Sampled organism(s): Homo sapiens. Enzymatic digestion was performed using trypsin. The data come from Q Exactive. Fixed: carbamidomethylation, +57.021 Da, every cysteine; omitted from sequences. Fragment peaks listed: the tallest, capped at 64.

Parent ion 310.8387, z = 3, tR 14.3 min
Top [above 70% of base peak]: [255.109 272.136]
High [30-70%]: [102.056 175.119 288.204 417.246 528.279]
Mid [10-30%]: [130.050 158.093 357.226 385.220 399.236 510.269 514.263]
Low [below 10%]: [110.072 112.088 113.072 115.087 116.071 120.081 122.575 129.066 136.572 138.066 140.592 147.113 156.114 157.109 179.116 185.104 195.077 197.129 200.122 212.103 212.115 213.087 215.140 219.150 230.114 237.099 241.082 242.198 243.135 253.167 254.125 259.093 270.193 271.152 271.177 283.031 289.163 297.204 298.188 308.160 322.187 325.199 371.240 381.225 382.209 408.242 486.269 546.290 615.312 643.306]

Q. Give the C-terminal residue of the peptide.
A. Residue: arginine (R).

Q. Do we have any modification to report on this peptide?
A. No, there is none to report.

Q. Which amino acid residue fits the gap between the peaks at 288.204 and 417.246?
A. Gap of 129.042 observed, consistent with residue mass 129.043 for glutamate (E).

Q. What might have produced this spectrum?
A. DRIEEIR (prob. 0.99)

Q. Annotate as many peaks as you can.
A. 102.056 -> E immonium; 112.088 -> R-NH3 immonium; 136.572 -> b2^2; 157.109 -> y1-H2O; 158.093 -> y1-NH3; 175.119 -> y1; 200.122 -> y3-H2O^2; 215.140 -> internal IE-CO; 241.082 -> internal EE-H2O; 243.135 -> internal IE; 254.125 -> b2-H2O; 255.109 -> b2-NH3; 259.093 -> internal EE; 270.193 -> y2-H2O; 271.177 -> y2-NH3; 272.136 -> b2; 288.204 -> y2; 357.226 -> a3; 385.220 -> b3; 399.236 -> y3-H2O; 408.242 -> y6^2; 417.246 -> y3; 486.269 -> a4; 514.263 -> b4; 528.279 -> y4-H2O; 546.290 -> y4; 615.312 -> a5; 643.306 -> b5

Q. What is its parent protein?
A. Mimecan (OGN, P20774), residues 265 to 271; the same sequence is also encoded elsewhere (other genes: 1).

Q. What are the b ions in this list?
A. b2, b3, b4 and b5.

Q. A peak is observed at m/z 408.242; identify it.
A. The ion y6^2 accounts for m/z 408.242: the last 6 residues (RIEEIR), charge 2+.

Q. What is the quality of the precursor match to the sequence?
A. With a calculated m/z of 310.8383, the error comes to +1.3 ppm.